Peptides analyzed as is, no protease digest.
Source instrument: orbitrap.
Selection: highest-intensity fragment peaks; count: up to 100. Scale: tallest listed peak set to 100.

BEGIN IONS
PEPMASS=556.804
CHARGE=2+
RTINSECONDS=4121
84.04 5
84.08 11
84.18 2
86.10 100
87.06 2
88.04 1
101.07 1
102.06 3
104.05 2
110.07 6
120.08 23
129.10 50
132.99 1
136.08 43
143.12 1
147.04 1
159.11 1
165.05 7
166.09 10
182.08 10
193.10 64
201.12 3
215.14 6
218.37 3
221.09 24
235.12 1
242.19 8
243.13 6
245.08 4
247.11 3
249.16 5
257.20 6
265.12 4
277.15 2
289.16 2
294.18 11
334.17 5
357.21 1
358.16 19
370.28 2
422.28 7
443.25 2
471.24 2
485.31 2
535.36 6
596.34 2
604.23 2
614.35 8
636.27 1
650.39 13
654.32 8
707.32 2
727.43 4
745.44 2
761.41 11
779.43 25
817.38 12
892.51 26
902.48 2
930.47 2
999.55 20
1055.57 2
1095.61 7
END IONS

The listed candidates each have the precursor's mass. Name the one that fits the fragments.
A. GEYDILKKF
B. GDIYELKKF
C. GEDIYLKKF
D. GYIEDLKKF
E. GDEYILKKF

Selected: D, GYIEDLKKF.

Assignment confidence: 99%
Labelled peaks:
84.04	imm E-H2O
84.08	imm K-NH3
86.10	imm L/I
88.04	imm D
102.06	imm E
120.08	imm F
136.08	imm Y
166.09	y(1)
193.10	a(2)
215.14	int IE-CO
221.09	b(2)
242.19	int LK
243.13	int IE
245.08	int ED
257.20	int KK
277.15	y(2)-NH3
294.18	y(2)
334.17	b(3)
357.21	int DLK
358.16	int IED
370.28	int LKK
422.28	y(3)
471.24	int IEDL
485.31	int DLKK
535.36	y(4)
650.39	y(5)
761.41	y(6)-H2O
779.43	y(6)
892.51	y(7)
1055.57	y(8)